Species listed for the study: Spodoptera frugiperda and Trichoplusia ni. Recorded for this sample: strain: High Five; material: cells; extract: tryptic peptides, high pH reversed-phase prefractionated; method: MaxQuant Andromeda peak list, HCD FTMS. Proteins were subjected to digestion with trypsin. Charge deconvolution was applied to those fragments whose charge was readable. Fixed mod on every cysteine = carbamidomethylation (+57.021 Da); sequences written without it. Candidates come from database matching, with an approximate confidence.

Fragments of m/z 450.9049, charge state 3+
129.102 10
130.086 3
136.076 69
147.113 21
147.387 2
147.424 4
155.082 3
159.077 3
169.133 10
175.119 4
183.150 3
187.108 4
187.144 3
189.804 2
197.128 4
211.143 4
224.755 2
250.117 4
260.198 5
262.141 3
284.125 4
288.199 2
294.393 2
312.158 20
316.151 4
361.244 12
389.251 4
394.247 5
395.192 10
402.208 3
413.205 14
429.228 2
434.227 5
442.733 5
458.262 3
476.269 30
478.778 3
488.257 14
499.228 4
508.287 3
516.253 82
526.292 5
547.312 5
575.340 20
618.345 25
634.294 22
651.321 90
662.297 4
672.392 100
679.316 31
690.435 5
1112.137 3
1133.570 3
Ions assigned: 129.10 y1-H2O, 130.09 y1-NH3, 136.08 imm(Y), 147.11 y1, 169.13 internal PV-CO, 197.13 internal PV, 250.12 b5-NH3^2, 260.20 y2, 312.16 internal PVD, 316.15 internal VDT, 361.24 y3, 402.21 b4, 413.21 internal PVDT, 458.26 y4-H2O, 476.27 y4, 488.26 a5, 499.23 b5-NH3, 516.25 b5, 575.34 y5, 651.32 a6, 672.39 y6, 679.32 b6
Call: SSRANYPVDTLK (confidence 0.99)
PTMs: none
Precursor error: -0.8 ppm
Explained intensity: 79%
Bond coverage: 8 of 11
Source protein: Eukaryotic translation initiation factor 4 gamma 3 isoform X1 (LOC113495640, A0A7E5VPR5)
Position in protein: 1309-1320
Organism: Trichoplusia ni
Neutral mass: 1349.693 Da
Order taken from the database: S1-A4